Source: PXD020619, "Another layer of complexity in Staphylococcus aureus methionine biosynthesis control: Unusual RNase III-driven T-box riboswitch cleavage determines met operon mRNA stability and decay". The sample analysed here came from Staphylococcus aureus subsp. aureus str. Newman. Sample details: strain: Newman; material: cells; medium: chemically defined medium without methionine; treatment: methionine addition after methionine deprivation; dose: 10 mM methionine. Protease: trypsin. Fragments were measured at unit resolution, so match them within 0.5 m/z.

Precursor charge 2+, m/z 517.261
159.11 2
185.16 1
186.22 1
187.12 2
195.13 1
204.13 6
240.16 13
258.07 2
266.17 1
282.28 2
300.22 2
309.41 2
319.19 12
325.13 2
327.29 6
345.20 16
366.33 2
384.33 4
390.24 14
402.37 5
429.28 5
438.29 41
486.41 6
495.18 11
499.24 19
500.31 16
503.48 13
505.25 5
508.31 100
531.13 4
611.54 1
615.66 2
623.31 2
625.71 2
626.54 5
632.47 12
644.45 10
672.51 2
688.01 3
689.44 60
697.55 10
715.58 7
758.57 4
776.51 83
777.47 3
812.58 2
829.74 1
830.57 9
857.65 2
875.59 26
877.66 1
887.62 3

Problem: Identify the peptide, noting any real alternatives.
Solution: GTVSGEIADGK
Posterior probability: 99%

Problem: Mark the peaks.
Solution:
mz,ion
204.13,y_2
240.16,b_3-18
319.19,y_3
327.29,b_4-18
345.20,b_4
384.33,b_5-18
390.24,y_4
402.37,b_5
438.29,y_9^2
486.41,y_5-17
503.48,y_5
508.31,precursor-18^2
626.54,b_7-18
632.47,y_6
644.45,b_7
672.51,y_7-17
689.44,y_7
697.55,b_8-18
715.58,b_8
758.57,y_8-18
776.51,y_8
777.47,y_8 M+1
830.57,b_9
857.65,y_9-18
875.59,y_9
887.62,b_10

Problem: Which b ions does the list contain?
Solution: b4, b5, b7, b8, b9 and b10.